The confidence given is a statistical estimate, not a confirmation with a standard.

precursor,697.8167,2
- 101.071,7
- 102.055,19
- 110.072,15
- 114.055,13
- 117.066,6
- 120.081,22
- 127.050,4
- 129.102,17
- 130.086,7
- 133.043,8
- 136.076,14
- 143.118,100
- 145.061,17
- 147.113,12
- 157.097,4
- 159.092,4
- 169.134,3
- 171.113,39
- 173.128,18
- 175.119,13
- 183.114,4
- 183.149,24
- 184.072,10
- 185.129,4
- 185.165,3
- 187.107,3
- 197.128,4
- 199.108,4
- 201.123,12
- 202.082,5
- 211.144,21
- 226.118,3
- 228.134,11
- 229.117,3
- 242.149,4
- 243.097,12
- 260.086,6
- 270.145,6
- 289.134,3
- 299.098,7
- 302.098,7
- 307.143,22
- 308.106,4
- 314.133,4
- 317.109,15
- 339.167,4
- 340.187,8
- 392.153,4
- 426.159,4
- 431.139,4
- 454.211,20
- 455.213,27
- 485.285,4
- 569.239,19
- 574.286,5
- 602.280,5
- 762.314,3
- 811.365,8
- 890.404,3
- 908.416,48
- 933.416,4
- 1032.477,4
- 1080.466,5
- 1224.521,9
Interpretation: AVGSGDPLEDFC[Carbamidomethyl]K
Match probability: 99%
Other candidates: none found
Chemical formula: C59H91N15O22S; Precursor mass error: +0.3 ppm; Bonds covered: 9 of 12
Identified fragments:
102.055	immonium E
117.066	internal GS-CO
120.081	immonium F
127.050	internal GS-H2O
129.102	y1-H2O
130.086	y1-NH3
133.043	immonium C(cam)
143.118	a2
145.061	internal GS
147.113	y1
157.097	internal VG
171.113	b2
183.149	internal PL-CO
184.072	internal GSG-H2O
202.082	internal GSG
211.144	internal PL
228.134	b3
260.086	internal SGD
289.134	y2-H2O
307.143	y2
308.106	internal FC[Carbamidomethyl]
317.109	internal GSGD
340.187	internal PLE
454.211	y3
455.213	internal DPLE
569.239	y4
602.280	internal PLEDF
762.314	internal PLEDFC[Carbamidomethyl]
811.365	y6
890.404	y7-H2O
908.416	y7
1080.466	y9
1224.521	y11

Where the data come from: The sample was obtained from Arabidopsis thaliana. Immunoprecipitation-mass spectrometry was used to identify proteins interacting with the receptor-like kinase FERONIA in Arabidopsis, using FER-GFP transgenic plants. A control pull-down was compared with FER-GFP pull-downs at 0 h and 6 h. Conditions of this sample: genotype: FER-GFP transgenic; treatment: FER-GFP pull-down. The enzyme used for digestion was trypsin. The mass spectrometer used was Q Exactive Plus, with HCD as the fragmentation method.